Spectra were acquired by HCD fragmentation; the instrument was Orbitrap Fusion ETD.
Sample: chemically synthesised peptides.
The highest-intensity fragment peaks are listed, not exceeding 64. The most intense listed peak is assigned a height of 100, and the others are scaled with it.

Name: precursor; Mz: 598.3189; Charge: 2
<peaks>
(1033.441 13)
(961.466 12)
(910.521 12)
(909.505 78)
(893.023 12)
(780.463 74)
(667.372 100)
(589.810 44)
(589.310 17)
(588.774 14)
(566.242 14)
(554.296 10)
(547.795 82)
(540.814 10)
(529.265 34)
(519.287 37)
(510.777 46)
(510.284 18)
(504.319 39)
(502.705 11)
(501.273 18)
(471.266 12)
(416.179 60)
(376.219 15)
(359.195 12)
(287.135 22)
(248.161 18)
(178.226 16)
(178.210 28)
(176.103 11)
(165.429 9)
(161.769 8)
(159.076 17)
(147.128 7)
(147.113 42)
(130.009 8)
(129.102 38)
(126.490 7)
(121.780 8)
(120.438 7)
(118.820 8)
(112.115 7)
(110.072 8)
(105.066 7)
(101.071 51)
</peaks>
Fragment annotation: [(147.11, "y1"), (248.16, "y2"), (376.22, "y3"), (504.32, "y4"), (667.37, "y5"), (780.46, "y6"), (909.51, "y7"), (519.29, "y8++"), (547.80, "y9++"), (159.08, "b2"), (287.14, "b3"), (416.18, "b4"), (529.27, "b5"), (129.10, "y1-H2O"), (359.20, "y3-NH3"), (510.28, "y8-H2O++"), (510.78, "y8-NH3++"), (501.27, "a5"), (589.31, "prec-H2O++"), (589.81, "prec-NH3++"), (101.07, "immonium Q"), (910.52, "y7 13C")]
Possible peptides:
  TGQEIYKQTK - 0.99
Mods: none
Chemical formula: C52H86N14O18
Precursor error: -1.0 ppm
Matched intensity: 78%
Cleavages seen: 9 of 9
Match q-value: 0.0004